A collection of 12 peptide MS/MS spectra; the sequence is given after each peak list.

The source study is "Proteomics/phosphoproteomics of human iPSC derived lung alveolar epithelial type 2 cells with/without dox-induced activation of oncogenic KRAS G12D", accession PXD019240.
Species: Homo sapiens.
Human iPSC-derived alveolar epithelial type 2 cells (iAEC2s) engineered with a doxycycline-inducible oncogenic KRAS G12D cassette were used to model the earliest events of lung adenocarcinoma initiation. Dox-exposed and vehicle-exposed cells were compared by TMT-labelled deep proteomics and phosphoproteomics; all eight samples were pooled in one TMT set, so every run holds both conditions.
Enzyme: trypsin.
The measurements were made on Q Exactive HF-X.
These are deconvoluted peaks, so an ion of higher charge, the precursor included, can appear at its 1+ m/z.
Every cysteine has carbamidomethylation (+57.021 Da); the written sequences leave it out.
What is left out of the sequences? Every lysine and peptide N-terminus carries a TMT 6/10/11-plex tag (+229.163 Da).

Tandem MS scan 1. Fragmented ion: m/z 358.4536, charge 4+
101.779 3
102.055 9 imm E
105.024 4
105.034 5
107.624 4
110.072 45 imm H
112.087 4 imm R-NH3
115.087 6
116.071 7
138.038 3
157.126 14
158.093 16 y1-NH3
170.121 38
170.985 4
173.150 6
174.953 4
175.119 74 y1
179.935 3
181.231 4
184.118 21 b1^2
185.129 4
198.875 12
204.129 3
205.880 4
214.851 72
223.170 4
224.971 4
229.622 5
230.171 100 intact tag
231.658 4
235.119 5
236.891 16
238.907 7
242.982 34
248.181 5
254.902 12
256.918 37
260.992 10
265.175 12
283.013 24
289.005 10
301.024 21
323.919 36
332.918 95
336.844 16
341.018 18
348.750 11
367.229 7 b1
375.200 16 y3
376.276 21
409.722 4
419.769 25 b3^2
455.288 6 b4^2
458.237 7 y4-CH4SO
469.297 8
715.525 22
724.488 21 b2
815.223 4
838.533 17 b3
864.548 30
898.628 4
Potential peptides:
1) HKNAM[Oxidation]AER [98%]

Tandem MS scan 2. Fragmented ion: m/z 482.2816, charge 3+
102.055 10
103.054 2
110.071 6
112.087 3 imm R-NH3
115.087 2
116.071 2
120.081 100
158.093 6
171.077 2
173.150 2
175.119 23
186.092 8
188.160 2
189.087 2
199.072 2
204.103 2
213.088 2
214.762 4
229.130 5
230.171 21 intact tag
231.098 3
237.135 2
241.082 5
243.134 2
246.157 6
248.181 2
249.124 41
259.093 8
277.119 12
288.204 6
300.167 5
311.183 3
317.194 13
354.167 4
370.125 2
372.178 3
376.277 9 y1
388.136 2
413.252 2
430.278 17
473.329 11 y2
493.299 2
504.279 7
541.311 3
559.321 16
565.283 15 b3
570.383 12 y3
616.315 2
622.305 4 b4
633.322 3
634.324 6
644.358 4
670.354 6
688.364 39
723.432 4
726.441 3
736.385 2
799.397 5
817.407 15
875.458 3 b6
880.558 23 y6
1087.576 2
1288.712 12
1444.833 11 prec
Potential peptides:
1) YGDGPRPPK [90%]

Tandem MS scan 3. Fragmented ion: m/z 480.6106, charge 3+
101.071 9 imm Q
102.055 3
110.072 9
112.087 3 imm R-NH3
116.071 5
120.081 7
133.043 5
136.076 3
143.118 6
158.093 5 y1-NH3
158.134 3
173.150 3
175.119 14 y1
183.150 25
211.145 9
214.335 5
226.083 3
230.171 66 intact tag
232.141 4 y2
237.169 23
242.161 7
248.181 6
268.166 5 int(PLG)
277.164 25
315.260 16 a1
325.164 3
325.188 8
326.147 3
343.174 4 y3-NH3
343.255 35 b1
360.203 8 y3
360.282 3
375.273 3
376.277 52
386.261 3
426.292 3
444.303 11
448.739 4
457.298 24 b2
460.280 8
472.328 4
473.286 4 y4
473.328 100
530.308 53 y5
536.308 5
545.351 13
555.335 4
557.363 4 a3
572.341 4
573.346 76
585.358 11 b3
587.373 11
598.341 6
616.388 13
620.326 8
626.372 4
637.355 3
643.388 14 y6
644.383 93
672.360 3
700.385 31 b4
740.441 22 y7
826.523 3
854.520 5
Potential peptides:
1) INQDPLGIQGR [99%]

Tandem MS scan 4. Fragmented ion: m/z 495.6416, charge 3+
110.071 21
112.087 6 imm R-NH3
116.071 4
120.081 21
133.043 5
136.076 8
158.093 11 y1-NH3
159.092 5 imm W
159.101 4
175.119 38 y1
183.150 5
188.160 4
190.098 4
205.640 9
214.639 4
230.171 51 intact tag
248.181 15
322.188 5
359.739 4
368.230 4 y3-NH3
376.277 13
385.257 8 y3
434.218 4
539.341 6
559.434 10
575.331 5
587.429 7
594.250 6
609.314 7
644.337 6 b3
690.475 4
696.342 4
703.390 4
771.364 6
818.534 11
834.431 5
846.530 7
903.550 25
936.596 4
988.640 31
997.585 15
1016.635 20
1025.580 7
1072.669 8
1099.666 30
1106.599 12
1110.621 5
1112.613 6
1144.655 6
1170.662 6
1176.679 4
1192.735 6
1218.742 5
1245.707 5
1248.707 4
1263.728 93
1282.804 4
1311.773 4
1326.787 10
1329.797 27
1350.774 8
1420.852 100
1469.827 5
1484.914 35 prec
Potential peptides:
1) WNNVKPIR [90%]

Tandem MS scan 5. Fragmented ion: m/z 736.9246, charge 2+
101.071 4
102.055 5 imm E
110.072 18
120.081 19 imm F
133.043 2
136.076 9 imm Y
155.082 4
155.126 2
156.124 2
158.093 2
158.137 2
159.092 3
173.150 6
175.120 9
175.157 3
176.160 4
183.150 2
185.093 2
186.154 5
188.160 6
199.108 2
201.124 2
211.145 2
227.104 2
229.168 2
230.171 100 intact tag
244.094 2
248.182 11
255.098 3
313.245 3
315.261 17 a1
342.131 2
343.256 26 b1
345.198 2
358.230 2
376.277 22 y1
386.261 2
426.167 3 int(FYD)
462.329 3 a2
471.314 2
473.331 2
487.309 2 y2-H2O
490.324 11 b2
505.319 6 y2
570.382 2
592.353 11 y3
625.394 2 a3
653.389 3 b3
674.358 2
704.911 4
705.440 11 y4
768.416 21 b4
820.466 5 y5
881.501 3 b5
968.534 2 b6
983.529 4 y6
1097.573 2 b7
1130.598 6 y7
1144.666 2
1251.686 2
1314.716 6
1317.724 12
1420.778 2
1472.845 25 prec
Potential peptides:
1) LFYDISEK [99%]

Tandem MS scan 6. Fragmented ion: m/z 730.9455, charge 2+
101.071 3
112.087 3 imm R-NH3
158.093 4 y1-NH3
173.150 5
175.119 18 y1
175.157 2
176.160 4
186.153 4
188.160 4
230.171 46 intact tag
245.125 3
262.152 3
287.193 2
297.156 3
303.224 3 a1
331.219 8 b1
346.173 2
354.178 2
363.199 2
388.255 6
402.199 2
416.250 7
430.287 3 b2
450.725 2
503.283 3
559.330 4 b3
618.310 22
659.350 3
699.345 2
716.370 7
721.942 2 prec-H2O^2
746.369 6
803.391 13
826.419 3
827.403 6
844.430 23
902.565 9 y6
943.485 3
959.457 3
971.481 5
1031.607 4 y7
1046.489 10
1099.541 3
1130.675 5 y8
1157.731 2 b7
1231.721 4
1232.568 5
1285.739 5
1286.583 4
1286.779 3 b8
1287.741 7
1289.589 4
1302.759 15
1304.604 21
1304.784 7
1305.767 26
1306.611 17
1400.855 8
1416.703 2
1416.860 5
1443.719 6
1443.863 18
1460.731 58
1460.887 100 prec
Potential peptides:
1) TVEGALKER [90%]

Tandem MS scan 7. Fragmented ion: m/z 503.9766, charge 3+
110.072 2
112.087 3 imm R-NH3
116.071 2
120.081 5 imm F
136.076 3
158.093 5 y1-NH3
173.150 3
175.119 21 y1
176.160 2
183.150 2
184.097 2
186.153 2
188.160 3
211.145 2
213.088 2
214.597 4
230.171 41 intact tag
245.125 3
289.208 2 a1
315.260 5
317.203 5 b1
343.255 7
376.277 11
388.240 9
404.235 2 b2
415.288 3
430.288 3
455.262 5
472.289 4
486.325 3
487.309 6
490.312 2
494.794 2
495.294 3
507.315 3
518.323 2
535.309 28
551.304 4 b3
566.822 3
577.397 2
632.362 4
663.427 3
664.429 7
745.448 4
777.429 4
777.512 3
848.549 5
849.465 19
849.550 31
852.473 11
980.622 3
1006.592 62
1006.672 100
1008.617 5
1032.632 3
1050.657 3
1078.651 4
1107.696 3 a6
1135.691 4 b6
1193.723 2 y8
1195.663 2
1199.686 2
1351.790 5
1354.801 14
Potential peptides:
1) SSFINKVTR [90%]

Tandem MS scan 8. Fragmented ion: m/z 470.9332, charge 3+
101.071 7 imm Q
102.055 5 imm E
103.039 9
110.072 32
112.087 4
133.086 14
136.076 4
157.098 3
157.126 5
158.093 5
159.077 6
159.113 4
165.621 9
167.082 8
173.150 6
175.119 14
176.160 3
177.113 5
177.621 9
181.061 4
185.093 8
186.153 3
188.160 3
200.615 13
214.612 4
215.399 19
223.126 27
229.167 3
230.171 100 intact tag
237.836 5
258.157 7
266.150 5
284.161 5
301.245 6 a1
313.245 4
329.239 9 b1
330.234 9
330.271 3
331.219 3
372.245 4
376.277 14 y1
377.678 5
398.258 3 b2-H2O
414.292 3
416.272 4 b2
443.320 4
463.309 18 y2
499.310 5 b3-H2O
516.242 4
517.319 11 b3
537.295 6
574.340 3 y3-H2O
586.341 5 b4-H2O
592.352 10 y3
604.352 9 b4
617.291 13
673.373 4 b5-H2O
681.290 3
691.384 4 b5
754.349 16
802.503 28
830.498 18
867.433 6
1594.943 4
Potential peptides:
1) VSTSSQESK [99%]

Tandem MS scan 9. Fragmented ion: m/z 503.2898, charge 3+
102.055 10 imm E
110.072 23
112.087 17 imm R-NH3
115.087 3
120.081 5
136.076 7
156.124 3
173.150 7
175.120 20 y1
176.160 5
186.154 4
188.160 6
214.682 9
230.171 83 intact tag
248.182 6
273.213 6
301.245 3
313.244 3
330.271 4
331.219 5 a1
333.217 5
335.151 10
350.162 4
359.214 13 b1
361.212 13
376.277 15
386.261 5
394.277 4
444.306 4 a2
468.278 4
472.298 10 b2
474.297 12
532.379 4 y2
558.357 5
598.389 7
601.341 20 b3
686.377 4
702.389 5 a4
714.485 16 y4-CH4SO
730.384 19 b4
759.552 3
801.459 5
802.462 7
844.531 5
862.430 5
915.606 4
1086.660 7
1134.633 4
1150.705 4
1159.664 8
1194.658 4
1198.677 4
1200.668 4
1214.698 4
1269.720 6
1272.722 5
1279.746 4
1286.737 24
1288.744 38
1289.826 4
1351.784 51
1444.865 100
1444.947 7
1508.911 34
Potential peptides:
1) ELEEVM[Oxidation]KR [90%]

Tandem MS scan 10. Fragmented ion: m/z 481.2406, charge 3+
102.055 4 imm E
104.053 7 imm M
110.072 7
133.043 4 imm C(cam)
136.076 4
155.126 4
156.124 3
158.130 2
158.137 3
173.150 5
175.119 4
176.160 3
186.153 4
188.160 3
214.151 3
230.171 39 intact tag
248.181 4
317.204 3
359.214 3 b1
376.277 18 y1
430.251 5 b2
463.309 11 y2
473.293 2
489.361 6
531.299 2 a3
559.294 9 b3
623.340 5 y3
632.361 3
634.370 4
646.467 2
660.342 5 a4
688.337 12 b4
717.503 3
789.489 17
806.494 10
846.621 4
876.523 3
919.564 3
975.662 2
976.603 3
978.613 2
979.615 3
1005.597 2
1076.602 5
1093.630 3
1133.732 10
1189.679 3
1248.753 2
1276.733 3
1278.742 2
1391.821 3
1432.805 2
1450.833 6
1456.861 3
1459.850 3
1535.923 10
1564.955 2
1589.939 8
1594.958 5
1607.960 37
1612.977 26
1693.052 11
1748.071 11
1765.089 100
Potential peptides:
1) EAEEMCSK [90%]

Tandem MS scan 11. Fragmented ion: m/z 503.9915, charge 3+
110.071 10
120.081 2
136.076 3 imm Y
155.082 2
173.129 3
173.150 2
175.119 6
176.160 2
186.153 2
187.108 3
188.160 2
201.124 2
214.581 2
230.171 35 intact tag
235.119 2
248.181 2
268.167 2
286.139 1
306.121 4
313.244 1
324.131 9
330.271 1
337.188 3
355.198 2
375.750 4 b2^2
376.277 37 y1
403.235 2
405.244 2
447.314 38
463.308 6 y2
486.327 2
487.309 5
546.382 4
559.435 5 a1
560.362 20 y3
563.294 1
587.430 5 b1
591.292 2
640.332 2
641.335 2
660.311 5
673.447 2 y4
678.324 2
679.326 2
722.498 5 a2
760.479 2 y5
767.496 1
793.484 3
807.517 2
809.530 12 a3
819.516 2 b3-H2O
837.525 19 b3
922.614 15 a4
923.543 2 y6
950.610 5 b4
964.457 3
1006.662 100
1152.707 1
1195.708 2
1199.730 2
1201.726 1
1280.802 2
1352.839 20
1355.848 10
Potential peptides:
1) KYSLPSK [99%]

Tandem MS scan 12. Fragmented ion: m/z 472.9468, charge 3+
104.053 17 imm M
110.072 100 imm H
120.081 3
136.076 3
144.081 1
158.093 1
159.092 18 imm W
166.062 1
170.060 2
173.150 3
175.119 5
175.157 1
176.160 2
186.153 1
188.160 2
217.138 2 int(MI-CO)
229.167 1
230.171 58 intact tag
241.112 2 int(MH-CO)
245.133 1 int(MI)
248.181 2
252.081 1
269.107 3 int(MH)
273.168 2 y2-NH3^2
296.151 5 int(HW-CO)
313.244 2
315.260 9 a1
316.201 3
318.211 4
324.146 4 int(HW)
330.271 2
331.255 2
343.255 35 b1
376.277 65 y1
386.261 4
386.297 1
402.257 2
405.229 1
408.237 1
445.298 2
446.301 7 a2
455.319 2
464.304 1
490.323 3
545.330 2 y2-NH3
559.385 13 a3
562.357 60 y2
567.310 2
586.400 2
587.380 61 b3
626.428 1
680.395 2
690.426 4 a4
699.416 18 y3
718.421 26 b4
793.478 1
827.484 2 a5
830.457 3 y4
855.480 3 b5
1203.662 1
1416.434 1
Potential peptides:
1) LMIMHWK [98%]